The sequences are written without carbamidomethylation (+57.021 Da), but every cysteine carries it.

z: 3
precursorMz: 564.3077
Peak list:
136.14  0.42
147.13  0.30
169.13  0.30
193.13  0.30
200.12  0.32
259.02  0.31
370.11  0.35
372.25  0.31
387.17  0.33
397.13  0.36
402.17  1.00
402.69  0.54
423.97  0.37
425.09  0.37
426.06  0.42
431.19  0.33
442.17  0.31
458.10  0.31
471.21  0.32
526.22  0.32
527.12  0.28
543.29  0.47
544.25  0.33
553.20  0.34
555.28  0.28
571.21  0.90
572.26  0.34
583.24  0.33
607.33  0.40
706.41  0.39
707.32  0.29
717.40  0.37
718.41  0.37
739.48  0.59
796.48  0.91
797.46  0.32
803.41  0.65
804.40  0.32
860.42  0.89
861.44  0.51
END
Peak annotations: 402.17 -> y7++, 571.21 -> b5, 860.42 -> y8, 803.41 -> y7, 861.44 -> y8 isotope, 543.29 -> b10++, 607.33 -> y5, 706.41 -> y6, 553.20 -> b5-H2O, 572.26 -> b5 isotope, 431.19 -> y8++, 804.40 -> y7 isotope, 442.17 -> b4, 147.13 -> y1
What it could be:
1) IAQEEIFGPVM[+15.9949]SIIK [99%]
Modifications: oxidation on M11
Chemical formula: C77H127N17O23S
Monoisotopic mass: 1689.9011 Da
Error: +0.1 ppm
Intensity explained: 42%
Backbone bonds with an ion: 7 of 14
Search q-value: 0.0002
Precursor neutral mass: 1689.901 Da
Order taken from the database: I1-E4, I6-F7, M11-I14

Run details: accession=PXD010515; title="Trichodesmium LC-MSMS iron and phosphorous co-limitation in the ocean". In terms of species, the sample is from Trichodesmium erythraeum IMS101. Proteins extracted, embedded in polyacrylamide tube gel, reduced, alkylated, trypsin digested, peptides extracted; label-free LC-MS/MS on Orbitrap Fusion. Sample conditions: strain: IMS101. Enzyme used for proteolysis: trypsin. Acquisition instrument: Orbitrap Fusion. The fragment scans are low resolution (about ±0.5 m/z).